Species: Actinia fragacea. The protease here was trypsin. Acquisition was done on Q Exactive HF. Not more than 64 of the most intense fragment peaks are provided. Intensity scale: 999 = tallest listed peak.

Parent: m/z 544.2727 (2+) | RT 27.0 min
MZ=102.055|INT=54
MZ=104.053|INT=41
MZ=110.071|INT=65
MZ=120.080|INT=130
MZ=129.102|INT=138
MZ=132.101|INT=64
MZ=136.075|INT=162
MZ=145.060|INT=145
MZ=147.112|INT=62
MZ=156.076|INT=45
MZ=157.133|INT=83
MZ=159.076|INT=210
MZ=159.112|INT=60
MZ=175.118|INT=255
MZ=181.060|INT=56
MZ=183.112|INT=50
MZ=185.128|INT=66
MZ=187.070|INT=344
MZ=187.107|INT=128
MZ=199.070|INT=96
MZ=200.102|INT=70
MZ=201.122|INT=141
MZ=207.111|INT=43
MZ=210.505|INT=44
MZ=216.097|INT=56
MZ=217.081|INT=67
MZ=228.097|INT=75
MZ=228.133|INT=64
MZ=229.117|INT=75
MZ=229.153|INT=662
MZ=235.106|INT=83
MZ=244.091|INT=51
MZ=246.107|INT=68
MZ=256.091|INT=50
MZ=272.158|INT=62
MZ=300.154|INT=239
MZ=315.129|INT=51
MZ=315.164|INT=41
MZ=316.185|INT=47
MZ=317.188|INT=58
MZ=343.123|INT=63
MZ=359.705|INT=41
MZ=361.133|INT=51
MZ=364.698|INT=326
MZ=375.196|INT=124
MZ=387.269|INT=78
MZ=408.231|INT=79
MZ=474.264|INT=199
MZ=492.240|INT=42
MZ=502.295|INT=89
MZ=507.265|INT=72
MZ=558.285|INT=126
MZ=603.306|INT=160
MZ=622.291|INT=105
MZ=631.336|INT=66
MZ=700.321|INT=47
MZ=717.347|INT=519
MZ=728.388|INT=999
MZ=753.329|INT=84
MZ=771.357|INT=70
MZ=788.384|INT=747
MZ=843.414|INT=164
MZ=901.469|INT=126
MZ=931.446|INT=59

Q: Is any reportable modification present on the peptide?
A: No, there is none to report.

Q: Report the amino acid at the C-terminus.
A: Residue: arginine (R).

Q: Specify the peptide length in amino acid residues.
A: Residue count: 10.

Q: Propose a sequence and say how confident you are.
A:
#1 DALANEVAER (99%)

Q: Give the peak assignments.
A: 102.055 = E immonium | 159.076 = a2 | 175.118 = y1 | 187.070 = b2 | 272.158 = a3 | 300.154 = b3 | 315.129 = internal ANE | 375.196 = y3 | 474.264 = y4 | 603.306 = y5 | 700.321 = y6-NH3 | 717.347 = y6 | 771.357 = y7-NH3 | 788.384 = y7 | 901.469 = y8

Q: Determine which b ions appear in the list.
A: b2 and b3.

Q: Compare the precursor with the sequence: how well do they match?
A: Theoretical m/z 544.2726; mass error +0.3 ppm.

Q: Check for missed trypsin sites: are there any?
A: The peptide contains none.